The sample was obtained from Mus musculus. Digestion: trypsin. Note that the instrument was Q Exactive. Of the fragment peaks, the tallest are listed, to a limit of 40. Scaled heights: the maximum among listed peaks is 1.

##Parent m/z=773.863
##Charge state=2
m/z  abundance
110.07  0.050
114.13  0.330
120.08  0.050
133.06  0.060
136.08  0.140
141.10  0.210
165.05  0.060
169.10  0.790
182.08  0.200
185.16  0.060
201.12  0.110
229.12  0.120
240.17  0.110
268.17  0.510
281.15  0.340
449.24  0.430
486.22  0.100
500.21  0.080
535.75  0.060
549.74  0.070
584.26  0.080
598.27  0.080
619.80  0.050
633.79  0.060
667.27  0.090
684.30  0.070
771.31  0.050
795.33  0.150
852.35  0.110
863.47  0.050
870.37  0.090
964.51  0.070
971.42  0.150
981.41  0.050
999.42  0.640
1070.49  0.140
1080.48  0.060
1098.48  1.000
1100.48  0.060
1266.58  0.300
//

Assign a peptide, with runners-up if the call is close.
VEADDHQGFVPAVY
Estimated confidence: high, 99%
Other candidates: none

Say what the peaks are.
182.08 [y1]; 281.15 [y2]; 449.24 [y4]; 229.12 [b2]; 667.27 [b6]; 795.33 [b7]; 852.35 [b8]; 999.42 [b9]; 500.21 [b9++]; 1098.48 [b10]; 549.74 [b10++]; 598.27 [b11++]; 1266.58 [b12]; 633.79 [b12++]; 981.41 [b9-H2O]; 1080.48 [b10-H2O]; 201.12 [a2]; 971.42 [a9]; 1070.49 [a10]; 141.10 [int(PA-CO)]; 169.10 [int(PA)]; 268.17 [int(VPA)]; 110.07 [imm. H]; 120.08 [imm. F]; 136.08 [imm. Y]

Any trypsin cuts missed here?
There are none.

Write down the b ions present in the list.
b2, b6, b7, b8, b9, b10, b11 and b12.

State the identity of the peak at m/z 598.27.
Assignment for m/z 598.27: b11++, i.e. the first 11 residues (VEADDHQGFVP), charge 2+.

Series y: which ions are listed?
y1, y2 and y4.